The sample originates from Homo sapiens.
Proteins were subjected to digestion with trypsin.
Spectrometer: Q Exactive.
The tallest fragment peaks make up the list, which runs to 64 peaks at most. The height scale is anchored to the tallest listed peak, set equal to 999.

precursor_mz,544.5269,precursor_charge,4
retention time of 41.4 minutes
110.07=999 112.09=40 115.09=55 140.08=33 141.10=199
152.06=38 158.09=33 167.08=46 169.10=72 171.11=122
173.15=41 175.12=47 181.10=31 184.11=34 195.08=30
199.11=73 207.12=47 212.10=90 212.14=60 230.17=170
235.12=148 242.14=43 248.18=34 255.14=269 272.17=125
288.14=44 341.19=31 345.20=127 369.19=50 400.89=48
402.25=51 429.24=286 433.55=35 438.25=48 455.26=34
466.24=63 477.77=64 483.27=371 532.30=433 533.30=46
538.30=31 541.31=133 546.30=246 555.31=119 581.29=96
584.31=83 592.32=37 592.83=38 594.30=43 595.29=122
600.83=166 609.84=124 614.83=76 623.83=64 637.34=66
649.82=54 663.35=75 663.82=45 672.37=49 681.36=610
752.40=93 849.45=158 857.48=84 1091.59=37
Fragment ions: 110.07: immonium H; 112.09: immonium R-NH3; 141.10: internal PA-CO; 158.09: y1-NH3; 169.10: internal PA; 171.11: internal PT-CO; 175.12: y1; 181.10: internal PT-H2O; 184.11: internal PN-CO; 199.11: internal PT; 207.12: internal PH-CO; 212.10: internal PN; 230.17: intact tag; 235.12: internal PH; 242.14: y4²⁺; 255.14: y2-NH3; 272.17: y2; 341.19: y6²⁺; 345.20: b4²⁺; 369.19: y3-NH3; 402.25: b2; 429.24: b6-H3PO4²⁺; 466.24: y4-NH3; 477.77: b7-H3PO4²⁺; 483.27: y4; 533.30: b3; 546.30: b8-H3PO4²⁺; 584.31: y5; 595.29: b8²⁺; 614.83: b9-H3PO4²⁺; 663.35: y6-H2O; 663.82: b9²⁺; 672.37: b4-NH3; 681.36: y6; 752.40: y7; 849.45: y8; 857.48: b6-H3PO4; 1091.59: b8-H3PO4
Possible peptides:
- (tmt)-TAMRVS(ph)PHHPAPTPNPR (0.99)
Modified residues: a TMT 6/10/11-plex tag on the N-terminus and phosphorylation on S6
Chemical formula: C88[13C]4H149N29[15N]O27PS
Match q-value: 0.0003
Protein: Runt-related transcription factor 1 (RUNX1, Q01196)
Location: 207-223
Observed mass: 2174.078 Da
Stretches of unproven order: T1-A2, V5-H8, P14-N15